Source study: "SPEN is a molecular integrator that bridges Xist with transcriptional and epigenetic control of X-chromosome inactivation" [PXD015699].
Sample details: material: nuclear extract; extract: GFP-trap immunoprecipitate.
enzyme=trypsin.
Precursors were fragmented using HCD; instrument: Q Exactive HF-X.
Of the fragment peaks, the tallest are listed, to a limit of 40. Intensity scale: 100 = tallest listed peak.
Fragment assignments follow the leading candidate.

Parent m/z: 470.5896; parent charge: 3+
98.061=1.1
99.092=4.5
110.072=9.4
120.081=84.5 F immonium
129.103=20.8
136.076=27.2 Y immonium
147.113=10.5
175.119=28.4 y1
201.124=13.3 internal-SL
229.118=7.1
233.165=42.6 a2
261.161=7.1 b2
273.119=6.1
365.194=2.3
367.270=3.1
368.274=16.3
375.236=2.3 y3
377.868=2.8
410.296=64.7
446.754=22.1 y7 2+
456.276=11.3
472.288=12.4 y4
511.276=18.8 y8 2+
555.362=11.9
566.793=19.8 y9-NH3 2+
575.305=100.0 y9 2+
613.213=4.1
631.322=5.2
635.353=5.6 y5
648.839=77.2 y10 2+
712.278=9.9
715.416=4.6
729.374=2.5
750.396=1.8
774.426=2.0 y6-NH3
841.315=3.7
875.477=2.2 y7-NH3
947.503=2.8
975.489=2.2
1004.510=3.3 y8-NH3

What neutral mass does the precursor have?
In daltons, 1408.747, from (m/z − 1.00728) × 3.

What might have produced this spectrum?
1) LFQETRYPSLR, 0.99

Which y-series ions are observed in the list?
y1, y3, y4, y5, y7, y8, y9 and y10.

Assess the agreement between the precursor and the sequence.
theoretical_mz=470.5894; error=+0.5 ppm.